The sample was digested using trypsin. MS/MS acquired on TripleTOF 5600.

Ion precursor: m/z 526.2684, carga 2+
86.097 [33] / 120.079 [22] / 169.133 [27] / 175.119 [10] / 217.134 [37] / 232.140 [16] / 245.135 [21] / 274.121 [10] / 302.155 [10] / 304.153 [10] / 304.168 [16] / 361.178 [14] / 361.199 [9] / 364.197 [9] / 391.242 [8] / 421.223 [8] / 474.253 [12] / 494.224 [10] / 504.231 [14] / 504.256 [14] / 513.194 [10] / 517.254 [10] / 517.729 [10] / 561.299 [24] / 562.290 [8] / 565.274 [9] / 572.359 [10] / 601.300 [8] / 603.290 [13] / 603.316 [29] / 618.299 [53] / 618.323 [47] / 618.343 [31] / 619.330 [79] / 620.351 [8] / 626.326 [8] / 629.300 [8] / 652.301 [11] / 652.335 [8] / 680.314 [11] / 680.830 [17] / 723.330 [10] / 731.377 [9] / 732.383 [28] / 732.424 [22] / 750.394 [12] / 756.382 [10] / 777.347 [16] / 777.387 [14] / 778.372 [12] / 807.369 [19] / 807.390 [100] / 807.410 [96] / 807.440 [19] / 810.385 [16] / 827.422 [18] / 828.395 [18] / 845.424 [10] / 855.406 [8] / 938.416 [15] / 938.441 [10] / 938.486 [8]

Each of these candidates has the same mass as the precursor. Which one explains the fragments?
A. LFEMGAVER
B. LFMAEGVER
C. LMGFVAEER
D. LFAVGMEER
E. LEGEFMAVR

C
The number of matched b and y ions is 3 for A, 3 for B, 8 for C, 4 for D and 2 for E.

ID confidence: 99%
Assignments:
175.12  y1
304.17  y2
603.32  y5
750.39  y6
807.39  y7
938.44  y8
245.14  b2
302.16  b3
619.33  b6
732.38  y6-H2O
217.13  a2
517.25  parent-H2O++
86.10  immonium L/I
120.08  immonium F